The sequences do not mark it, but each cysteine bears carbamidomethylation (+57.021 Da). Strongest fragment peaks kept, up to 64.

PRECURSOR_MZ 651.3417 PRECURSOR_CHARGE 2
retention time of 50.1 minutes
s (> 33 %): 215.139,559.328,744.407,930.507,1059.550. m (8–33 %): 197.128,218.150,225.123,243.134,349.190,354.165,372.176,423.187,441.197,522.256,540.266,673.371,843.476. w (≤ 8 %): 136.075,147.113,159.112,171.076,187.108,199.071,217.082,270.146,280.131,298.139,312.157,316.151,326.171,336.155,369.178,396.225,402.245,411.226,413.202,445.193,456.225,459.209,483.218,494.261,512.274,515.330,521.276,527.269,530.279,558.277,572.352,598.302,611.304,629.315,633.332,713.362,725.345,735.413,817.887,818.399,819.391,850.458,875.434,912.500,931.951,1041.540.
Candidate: ELESVANPIMAK
Conf.: very strong, 99%
Modifications: none
Molecular formula: C56H96N14O19S
Monoisotopic mass: 1300.6697 Da
Precursor mass error: -0.6 ppm
Share of listed intensity explained: 82%
Cleavages seen: 9 of 11
Source protein: Probable heat shock protein ssa2 (ssa2, O59855)
Protein positions: 596-607
Order not shown by the fragments: E1-L2, P8-I9
Interpreted peaks: y1 = 147.113, int. SV-CO = 159.112, int. SV = 187.108, int. ES-H2O = 199.071, a2 = 215.139, int. ES = 217.082, y2 = 218.150, b2-H2O = 225.123, b2 = 243.134, int. ESV-H2O = 298.139, int. ESV = 316.151, y3 = 349.190, b3-H2O = 354.165, b3 = 372.176, int. ANPI = 396.225, b4-H2O = 441.197, int. NPIM = 456.225, b4 = 459.209, y10-H2O 2+ = 521.276, y10 2+ = 530.279, b5-H2O = 540.266, b5 = 558.277, y5 = 559.328, b6-H2O = 611.304, b6 = 629.315, y6 = 673.371, b7-H2O = 725.345, y7 = 744.407, y8 = 843.476, y9-H2O = 912.500, y9 = 930.507, y10-H2O = 1041.540, y10 = 1059.550
Probable co-eluting peptide: ETEVHEKPSQLPDSGLNYGLNIR/4 at m/z 649.83, with y3 = 402.245, y4 = 515.330, y5 = 572.352, y6 = 735.413

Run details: The sample is from Schizosaccharomyces pombe. Sample details: strain: h- cwf28-TAP::KanMX4; genotype: Cwf28 C-terminally TAP-tagged; material: tandem affinity purification eluate from cells; treatment: bait: Cwf28-TAP; medium: YE + 5S, 32 °C; extract: tandem affinity purification, tryptic digest. Proteolysis was carried out with trypsin. The measurements used LTQ Orbitrap Elite as the mass spectrometer and HCD for fragmentation.